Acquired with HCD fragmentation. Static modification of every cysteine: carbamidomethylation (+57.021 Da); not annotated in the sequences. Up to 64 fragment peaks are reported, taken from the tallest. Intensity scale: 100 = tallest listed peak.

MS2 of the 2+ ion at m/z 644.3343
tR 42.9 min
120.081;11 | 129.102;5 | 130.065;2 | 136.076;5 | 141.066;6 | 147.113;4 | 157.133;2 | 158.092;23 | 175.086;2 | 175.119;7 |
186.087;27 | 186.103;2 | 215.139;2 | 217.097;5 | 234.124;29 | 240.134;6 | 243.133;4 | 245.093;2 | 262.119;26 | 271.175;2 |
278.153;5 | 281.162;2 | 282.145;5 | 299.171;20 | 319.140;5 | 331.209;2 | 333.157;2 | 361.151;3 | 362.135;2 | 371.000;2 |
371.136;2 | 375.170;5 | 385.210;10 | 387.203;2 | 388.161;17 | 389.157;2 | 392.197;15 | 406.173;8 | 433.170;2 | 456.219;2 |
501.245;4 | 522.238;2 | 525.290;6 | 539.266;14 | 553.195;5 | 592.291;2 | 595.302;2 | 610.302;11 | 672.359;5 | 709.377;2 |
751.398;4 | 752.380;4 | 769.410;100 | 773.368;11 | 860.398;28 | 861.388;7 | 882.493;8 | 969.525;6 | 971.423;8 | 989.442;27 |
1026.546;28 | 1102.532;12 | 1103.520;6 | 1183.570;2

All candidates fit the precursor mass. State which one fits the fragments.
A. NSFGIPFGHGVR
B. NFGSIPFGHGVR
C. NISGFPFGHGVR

Candidate B. The matched b and y ions number 8 for A, 12 for B and 6 for C.

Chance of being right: 0.99
What each peak is: 120.081 is imm. F, 158.092 is y1-NH3, 175.119 is y1, 234.124 is a2, 245.093 is b2-NH3, 262.119 is b2, 319.140 is b3, 331.209 is y3, 385.210 is y7 2+, 388.161 is b4-H2O, 406.173 is b4, 501.245 is b5-H2O, 525.290 is y5, 595.302 is int PFGHGV, 672.359 is y6, 752.380 is y7-NH3, 769.410 is y7, 882.493 is y8, 969.525 is y9, 1026.546 is y10